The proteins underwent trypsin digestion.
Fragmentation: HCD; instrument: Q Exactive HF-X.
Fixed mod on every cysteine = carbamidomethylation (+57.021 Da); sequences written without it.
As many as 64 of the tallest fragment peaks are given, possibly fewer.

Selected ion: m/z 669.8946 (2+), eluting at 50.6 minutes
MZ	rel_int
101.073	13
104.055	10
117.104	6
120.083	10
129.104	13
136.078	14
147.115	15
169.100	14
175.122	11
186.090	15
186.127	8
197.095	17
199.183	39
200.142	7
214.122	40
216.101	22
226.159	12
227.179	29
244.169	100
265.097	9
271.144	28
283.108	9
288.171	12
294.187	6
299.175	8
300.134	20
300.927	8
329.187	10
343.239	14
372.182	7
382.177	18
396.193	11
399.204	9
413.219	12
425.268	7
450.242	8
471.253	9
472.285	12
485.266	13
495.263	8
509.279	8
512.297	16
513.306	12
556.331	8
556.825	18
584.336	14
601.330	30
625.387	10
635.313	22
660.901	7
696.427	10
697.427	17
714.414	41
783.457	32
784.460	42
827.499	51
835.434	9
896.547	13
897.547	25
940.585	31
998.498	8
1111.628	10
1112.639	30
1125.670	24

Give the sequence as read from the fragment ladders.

Precursor m/z 669.8946 at 2+ works out to 1337.775 Da neutral mass.

y series | from C-terminus | start H2O + H+ (19.018):
y1 147.115: +128.097 = K
y2 244.169: +97.054 = P
y3 343.239: +99.070 = V
y4 472.285: +129.046 = E
y5 601.330: +129.045 = E
y6 714.414: +113.084 = L/I
y7 827.499: +113.085 = L/I
y8 940.585: +113.086 = L/I
y10 1125.670: +185.085 = tentatively A + N, or G + Q, order unknown
Subtracting the last y ion from MH+: 213.11 = tentatively G + R, or N + V, order unknown

Start at 1.007 (a proton) and follow the b series from the N-terminus:
b2 214.122: +213.115 = tentatively G + R, or N + V, order unknown
b3 271.144: +57.022 = G
b4 399.204: +128.060 = Q

Combined: [213.115]GQLLLEEVPK. These steps give only the mass of each gap. L = Leu or Ile.

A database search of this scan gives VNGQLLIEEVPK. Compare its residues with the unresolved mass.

213.115: VN, 213.111 by calculation
The whole peptide comes to 1337.755 Da, against 1337.775 measured.

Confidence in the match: secure
Matched peaks: 244.169: y2, 827.499: y7, 714.414: y6, 214.122: b2, 940.585: y8, 601.330: y5, 271.144: b3, 1125.670: y10, 300.134: NGQ internal, 382.177: b4-NH3, 197.095: b2-NH3, 147.115: y1, 343.239: y3, 129.104: y1-H2O, 101.073: Imm-Q, 485.266: LIEE internal, 472.285: y4, 413.219: NGQL internal, 226.159: y2-H2O, 471.253: IEEV internal, 399.204: b4, 299.175: GQL internal, 186.127: a2, 495.263: b5-NH3, 372.182: IEE internal
Further peaks fit a co-eluting peptide: LLSQLSALSHIR [z=2] - 175.122: y1, 227.179: b2, 425.268: y3, 625.387: y5, 696.427: y6, 783.457: y7, 896.547: y8